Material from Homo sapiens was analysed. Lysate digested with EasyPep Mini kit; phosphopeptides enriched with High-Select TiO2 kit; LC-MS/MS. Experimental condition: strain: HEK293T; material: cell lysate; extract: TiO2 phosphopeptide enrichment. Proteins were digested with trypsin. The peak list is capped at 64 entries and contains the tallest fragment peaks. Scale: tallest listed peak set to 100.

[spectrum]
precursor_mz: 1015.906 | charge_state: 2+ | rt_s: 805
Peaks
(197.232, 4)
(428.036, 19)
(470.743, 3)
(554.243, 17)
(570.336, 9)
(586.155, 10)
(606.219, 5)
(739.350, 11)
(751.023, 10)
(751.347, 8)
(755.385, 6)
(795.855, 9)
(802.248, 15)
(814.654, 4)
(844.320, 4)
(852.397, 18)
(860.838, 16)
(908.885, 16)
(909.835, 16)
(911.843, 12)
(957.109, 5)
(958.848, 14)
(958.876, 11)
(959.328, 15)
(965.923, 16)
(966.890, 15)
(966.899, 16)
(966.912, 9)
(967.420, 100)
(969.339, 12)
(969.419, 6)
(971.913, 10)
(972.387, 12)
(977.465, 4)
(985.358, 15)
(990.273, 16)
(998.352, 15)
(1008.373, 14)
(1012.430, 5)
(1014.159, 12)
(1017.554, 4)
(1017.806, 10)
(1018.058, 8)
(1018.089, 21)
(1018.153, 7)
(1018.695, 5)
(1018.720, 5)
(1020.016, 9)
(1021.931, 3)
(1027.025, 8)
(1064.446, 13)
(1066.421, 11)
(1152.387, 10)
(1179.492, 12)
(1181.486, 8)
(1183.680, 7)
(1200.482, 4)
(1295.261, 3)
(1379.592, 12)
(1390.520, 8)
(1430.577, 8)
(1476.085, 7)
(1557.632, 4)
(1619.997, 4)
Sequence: VIGKGS(ph)EKSDDNS(ph)YDEK [possible]; or VIGKGS(ph)EKS(ph)DDNSYDEK [unlikely]; or VIGKGS(ph)EKSDDNSY(ph)DEK [unlikely]; or VIGKGSEKS(ph)DDNS(ph)YDEK [unlikely]
From protein: Serine--tRNA ligase, cytoplasmic (SARS1, P49591) | Taxon: Homo sapiens | Measured neutral mass: 2029.797 Da
Fragment ions (top candidate):
y4: 554.243
b7: 751.347
y15-H3PO4++: 860.838
y15++: 909.835
precursor-H3PO4++: 966.912
b10-NH3: 1064.446
y9: 1152.387
b11-NH3: 1179.492
b13-H3PO4: 1379.592